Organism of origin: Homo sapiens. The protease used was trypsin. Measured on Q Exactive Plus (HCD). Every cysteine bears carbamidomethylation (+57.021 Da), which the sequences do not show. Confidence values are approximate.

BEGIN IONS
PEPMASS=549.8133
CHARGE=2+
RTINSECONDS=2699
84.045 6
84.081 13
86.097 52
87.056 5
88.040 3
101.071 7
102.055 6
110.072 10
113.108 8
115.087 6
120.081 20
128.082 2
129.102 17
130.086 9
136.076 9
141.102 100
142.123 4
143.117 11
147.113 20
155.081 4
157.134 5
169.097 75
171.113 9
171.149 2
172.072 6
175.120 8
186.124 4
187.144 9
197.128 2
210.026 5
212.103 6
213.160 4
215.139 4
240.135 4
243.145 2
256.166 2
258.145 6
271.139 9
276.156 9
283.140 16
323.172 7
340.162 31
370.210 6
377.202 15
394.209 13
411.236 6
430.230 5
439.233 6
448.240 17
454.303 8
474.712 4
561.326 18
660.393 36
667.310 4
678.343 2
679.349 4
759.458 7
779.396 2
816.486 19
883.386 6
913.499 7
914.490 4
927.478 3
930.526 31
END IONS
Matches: {"[Delta:H(2)C(2)]-AANGVVLATEK": "probable"}
Modifications: an acetaldehyde adduct on the N-terminus
Theoretical neutral mass: 1097.6081 Da
Precursor mass error: +3.6 ppm
Intensity explained: 74%
Bonds covered: 9 of 10
Organism: Homo sapiens
Residues the ladder does not order: A1-A2
What each peak is:
84.045: Imm-E-H2O
84.081: Imm-K-NH3
86.097: Imm-L/I
87.056: Imm-N
102.055: Imm-E
129.102: y1-H2O
130.086: y1-NH3
141.102: a2
147.113: y1
169.097: b2
172.072: internal NG
213.160: internal VL
256.166: internal GVV
258.145: y2-H2O
271.139: internal NGV
276.156: y2
283.140: b3
340.162: b4
370.210: internal NGVV
377.202: y3
411.236: a5
430.230: y4-H2O
439.233: b5
448.240: y4
561.326: y5
660.393: y6
759.458: y7
816.486: y8
913.499: y9-NH3
930.526: y9